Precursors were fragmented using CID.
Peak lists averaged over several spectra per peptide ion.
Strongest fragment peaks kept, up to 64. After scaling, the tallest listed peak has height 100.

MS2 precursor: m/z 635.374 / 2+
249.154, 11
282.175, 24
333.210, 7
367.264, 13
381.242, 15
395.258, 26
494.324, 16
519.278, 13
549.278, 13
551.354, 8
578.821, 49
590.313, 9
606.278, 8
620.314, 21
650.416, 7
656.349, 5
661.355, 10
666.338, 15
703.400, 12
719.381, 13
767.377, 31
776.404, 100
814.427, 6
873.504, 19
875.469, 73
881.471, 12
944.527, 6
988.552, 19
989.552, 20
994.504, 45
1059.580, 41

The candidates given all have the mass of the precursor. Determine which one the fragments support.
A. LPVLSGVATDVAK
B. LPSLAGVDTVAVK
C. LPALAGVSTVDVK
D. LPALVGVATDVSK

(D)
Ion types: b and y; matched: 3 for A, 2 for B, 6 for C and 13 for D.

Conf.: 99%
Fragment annotation: 333.210 (y3+); 549.278 (y5+); 620.314 (y6+); 719.381 (y7+); 776.404 (y8+); 875.469 (y9+); 988.552 (y10+); 1059.580 (y11+); 578.821 (y12++); 282.175 (b3+); 395.258 (b4+); 494.324 (b5+); 650.416 (b7+); 367.264 (a4+); 381.242 (int. PALV); 989.552 (y10+ isotope)